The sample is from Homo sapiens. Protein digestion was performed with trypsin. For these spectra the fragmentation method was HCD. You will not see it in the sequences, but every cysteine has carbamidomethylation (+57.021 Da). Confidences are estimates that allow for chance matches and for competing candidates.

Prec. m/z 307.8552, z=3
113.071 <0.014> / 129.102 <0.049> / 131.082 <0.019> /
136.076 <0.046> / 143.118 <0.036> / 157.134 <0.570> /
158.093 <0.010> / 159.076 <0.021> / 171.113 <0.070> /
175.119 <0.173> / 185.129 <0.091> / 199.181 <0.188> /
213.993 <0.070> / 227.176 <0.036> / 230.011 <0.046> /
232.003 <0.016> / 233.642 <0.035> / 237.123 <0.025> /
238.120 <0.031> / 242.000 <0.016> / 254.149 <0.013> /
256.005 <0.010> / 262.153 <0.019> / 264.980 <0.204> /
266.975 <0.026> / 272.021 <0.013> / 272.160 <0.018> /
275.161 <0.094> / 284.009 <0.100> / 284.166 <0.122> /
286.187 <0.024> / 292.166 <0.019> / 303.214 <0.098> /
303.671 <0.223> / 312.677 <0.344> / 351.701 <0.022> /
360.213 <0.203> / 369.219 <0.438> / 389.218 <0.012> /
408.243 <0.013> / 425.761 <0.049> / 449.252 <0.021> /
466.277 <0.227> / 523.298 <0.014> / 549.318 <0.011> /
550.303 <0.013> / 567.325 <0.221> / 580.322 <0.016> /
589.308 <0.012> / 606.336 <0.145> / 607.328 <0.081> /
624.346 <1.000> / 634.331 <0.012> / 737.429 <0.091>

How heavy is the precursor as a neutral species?
That works out to 920.544 Da: (m/z − 1.00728) × 3.

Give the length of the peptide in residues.
Residue count: 8.

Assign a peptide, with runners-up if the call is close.
ALLGTYKR (confidence 99%)

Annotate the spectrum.
y1+ = 175.12 | y2+ = 303.21 | y3+ = 466.28 | y3++ = 233.64 | y4+ = 567.33 | y4++ = 284.17 | y5+ = 624.35 | y5++ = 312.68 | y6+ = 737.43 | y6++ = 369.22 | y7++ = 425.76 | b2+ = 185.13 | y1-NH3+ = 158.09 | y2-NH3+ = 286.19 | y3-NH3+ = 449.25 | y4-H2O+ = 549.32 | y4-NH3+ = 550.30 | y4-H2O++ = 275.16 | y5-H2O+ = 606.34 | y5-H2O++ = 303.67 | y6-H2O++ = 360.21 | a2+ = 157.13 | int. GT-CO = 131.08 | int. LG-CO = 143.12 | int. GT = 159.08 | int. LG = 171.11 | int. LL-CO = 199.18 | int. LL = 227.18 | int. LGT-H2O = 254.15 | int. LGT = 272.16 | int. YK = 292.17 | imm(Y) = 136.08